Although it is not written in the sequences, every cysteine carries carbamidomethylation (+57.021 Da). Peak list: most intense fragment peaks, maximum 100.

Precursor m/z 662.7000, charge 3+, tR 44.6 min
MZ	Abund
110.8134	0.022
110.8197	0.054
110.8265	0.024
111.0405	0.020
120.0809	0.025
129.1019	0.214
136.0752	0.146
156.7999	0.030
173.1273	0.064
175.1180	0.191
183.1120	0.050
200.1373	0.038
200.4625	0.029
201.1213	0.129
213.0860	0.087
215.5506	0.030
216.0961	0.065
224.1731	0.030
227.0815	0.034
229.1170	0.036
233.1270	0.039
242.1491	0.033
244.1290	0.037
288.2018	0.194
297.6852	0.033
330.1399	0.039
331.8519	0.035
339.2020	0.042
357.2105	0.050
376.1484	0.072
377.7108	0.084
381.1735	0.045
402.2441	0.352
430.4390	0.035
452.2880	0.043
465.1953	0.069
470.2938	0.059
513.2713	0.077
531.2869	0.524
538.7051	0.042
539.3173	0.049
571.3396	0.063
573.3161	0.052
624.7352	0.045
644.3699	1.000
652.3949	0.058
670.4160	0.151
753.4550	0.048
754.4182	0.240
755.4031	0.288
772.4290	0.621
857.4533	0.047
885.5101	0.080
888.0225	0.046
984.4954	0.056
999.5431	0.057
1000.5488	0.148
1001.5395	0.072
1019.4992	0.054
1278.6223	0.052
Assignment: LDKLTVTSQNLQLENLR via the M+1 peak, tentative, 50%; else LDKLTVTSQN(deam)LQLENLR, speculative, 20%; else LDKLTVTSQ(deam)NLQLENLR, speculative, 15%
Protein: HLA class II histocompatibility antigen gamma chain (CD74, P04233); Residues: 78-94
What each peak is (top candidate): 644.3699 is y5, 772.4290 is y6, 531.2869 is y4, 402.2441 is y3, 755.4031 is y6-17, 754.4182 is y6-18, 288.2018 is y2, 175.1180 is y1, 670.4160 is b6, 1000.5488 is y8 isotope, 201.1213 is a2, 377.7108 is y6-18^2+, 885.5101 is y7, 513.2713 is y4-18, 216.0961 is int(SQ), 571.3396 is b5, 470.2938 is b4, 652.3949 is b6-18, 999.5431 is y8, 357.2105 is b3, 753.4550 is b7-18, 452.2880 is b4-18, 339.2020 is b3-18, 330.1399 is int(SQN), 244.1290 is int(DK), 229.1170 is b2, 242.1491 is int(LQ)

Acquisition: Sample: Homo sapiens. For digestion, trypsin was used. Peptide fragmentation: HCD.